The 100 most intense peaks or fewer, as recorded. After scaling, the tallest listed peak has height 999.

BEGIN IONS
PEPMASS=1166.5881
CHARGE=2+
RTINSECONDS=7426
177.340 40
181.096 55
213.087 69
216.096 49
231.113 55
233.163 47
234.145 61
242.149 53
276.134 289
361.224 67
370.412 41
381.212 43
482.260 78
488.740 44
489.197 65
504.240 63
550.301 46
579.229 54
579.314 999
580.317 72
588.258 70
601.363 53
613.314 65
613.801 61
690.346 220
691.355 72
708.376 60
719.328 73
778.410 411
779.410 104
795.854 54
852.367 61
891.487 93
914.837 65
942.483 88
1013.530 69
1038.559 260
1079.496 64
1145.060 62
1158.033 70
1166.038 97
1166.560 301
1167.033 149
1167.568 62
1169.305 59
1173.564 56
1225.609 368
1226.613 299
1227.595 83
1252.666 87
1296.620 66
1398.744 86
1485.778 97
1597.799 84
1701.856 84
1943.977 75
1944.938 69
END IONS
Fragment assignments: y2 +SK at 234.145, y3 +F at 381.212, y4 +T at 482.260, y5 +P at 579.314, y7 +AQ at 778.410, y8 +I at 891.487, y9 +F at 1038.559, y12 +FNV at 1398.744, y13 +S at 1485.778, y17 at 1943.977, b3 +GAF at 276.134, b5 +ID at 504.240, b7 +QS at 719.328, y6-NH3 at 690.346, QS internal at 216.096, y5 isotope at 580.317, y6-NH3 isotope at 691.355, y7 isotope at 779.410
Likeliest peptide: GAFIDQSQSFNVFIAQPTFSK, probability 0.99
Monoisotopic mass: 2331.1535 Da
Precursor mass error: +3.5 ppm
Intensity explained: 48%
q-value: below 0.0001
From protein: Ribonucleoside-diphosphate reductase (NEMVEDRAFT_v1g158066, A7RFW8)
Protein positions: 712-732
Taxon: Nematostella vectensis
Neutral mass: 2331.162 Da

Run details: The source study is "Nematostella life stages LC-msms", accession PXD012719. organism=Nematostella vectensis. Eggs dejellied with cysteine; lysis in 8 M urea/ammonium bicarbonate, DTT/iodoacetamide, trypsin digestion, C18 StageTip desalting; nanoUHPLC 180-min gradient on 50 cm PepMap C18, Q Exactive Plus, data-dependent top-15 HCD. Enzyme: trypsin. Ions fragmented via HCD.